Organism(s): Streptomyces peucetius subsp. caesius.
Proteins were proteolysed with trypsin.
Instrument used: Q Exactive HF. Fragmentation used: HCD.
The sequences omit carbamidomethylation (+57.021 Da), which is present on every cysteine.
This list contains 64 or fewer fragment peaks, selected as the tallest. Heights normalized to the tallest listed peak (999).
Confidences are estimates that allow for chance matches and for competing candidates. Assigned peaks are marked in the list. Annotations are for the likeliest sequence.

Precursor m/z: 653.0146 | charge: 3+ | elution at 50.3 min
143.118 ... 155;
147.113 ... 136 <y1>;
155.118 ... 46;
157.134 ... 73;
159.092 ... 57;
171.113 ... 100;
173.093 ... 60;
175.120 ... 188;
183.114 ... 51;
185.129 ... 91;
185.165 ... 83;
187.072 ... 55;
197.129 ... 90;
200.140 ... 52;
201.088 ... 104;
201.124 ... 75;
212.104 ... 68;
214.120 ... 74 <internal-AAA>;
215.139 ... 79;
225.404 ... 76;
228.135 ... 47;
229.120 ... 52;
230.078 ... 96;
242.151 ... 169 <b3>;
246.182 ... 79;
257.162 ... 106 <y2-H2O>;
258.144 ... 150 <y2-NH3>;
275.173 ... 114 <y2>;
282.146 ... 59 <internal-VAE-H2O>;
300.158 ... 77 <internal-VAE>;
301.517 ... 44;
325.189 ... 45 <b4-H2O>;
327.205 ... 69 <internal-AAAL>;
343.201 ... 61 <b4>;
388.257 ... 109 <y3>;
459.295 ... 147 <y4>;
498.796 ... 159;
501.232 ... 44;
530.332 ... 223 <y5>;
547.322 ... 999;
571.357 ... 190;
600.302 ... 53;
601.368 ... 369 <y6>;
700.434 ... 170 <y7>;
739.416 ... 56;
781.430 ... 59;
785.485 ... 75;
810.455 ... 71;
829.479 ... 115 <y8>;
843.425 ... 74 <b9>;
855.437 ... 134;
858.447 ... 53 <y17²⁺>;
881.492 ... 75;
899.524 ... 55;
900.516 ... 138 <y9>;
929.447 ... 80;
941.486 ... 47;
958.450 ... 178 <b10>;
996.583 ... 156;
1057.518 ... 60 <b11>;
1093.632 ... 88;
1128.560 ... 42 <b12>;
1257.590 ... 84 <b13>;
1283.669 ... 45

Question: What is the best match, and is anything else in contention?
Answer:
* GALTDADKADVAEVAAALQK, firm, 99%

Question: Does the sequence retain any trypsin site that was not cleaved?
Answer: The number of missed sites is 1: after K8.

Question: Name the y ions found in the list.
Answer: y1, y2, y3, y4, y5, y6, y7, y8, y9 and y17.

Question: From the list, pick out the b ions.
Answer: b3, b4, b9, b10, b11, b12 and b13.